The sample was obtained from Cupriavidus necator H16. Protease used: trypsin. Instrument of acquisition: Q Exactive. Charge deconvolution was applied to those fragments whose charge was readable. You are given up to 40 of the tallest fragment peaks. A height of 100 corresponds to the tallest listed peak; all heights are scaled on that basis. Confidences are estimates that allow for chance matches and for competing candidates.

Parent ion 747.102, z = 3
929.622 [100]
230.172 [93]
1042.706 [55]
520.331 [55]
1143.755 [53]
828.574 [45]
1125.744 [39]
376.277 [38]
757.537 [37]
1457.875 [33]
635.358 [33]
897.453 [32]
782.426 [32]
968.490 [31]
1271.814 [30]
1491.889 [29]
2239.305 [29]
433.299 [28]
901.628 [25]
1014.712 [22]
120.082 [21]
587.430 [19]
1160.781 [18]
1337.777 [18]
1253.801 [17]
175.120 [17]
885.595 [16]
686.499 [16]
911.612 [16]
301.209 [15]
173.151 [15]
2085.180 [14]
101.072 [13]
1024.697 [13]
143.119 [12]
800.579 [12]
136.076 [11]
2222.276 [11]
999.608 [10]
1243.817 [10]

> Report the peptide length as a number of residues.
Its length is 15 residues.

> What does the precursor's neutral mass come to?
It is 2238.284 Da, since (m/z − 1.00728) × 3 gives that value.

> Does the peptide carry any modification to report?
Yes; a TMT 6/10/11-plex tag on the N-terminus, a TMT 6/10/11-plex tag on K1 and a TMT 6/10/11-plex tag on K15.

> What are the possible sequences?
[+229.1629]-K[+229.1629]VAATLTQADFDSGK[+229.1629], firm, 99%

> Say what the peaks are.
929.62 b5 | 230.17 cleaved tag | 1042.71 b6 | 520.33 y3 | 1143.76 b7 | 828.57 b4 | 1125.74 b7-H2O | 376.28 y1 | 757.54 b3 | 1457.88 b10 | 635.36 y4 | 897.45 y6 | 782.43 y5 | 968.49 y7 | 1271.81 b8 | 2239.31 prec | 433.30 y2 | 901.63 a5 | 1014.71 a6 | 120.08 immonium F | 587.43 b1 | 1253.80 b8-H2O | 686.50 b2 | 911.61 b5-H2O | 101.07 immonium Q | 1024.70 b6-H2O | 800.58 a4 | 1243.82 a8

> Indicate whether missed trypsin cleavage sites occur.
1 in total, after K1.